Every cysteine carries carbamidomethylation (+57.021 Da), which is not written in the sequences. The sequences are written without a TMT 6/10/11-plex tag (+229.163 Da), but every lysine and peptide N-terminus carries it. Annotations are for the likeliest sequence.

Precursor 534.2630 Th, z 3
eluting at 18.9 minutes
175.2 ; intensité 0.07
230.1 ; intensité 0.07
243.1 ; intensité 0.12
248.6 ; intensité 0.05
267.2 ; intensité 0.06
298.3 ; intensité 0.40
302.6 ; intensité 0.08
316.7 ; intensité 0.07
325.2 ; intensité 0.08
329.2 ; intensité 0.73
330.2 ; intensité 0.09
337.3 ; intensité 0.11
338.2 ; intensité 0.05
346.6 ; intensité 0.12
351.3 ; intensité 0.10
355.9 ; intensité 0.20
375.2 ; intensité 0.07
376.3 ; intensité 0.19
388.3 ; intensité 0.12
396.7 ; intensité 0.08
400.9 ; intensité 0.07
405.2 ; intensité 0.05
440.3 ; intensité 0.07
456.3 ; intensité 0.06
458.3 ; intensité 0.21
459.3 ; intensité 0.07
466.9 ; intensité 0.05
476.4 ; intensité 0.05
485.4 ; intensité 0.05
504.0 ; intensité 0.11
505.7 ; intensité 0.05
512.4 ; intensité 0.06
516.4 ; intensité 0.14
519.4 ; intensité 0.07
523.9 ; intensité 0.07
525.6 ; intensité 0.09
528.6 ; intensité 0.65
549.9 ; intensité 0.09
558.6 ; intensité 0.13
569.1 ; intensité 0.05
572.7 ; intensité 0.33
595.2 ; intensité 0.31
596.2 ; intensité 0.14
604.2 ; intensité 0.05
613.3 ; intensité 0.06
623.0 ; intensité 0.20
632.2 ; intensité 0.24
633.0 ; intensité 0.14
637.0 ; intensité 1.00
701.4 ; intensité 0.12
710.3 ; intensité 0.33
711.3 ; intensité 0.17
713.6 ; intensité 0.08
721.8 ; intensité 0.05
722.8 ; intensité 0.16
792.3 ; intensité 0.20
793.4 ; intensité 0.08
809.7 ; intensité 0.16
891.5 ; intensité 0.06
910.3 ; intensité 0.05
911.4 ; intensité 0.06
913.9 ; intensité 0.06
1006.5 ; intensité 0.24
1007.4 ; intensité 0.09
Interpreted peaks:
y1	175.2
y3	329.2
y4	458.3
y5	595.2
y5 2+	298.3
y6	710.3
y6 2+	355.9
y9 2+	558.6
b2	388.3
b3 2+	243.1
b5	792.3
b6	891.5
b7	1006.5
b7 2+	504.0
b8 2+	572.7
b9 2+	637.0
y6-H2O 2+	346.6
y9-H2O 2+	549.9
parent-H2O 3+	528.6
y4 isotope	459.3
y5 isotope	596.2
y6 isotope	711.3
b5 isotope	793.4
b7 isotope	1007.4
Sequences that fit:
* TGPFCVDHEPGR, probability 0.99
Monoisotopic mass: 1599.7667 Da | Precursor mass error: +0.3 ppm | Share of listed intensity explained: 64% | Order not shown by the fragments: T1-G2, F4-C5, P10-G11

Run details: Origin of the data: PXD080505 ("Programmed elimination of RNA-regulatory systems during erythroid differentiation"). Organisms in this study: Homo sapiens and Mus musculus. Sample conditions: material: sorted blood reticulocytes; method: TMT multiplexed, SPS-MS3 with FAIMS; fraction: BPRP fraction 01. The sample was digested using trypsin. The data were collected using CID fragmentation. Fragments were measured at unit resolution, so match them within 0.5 m/z.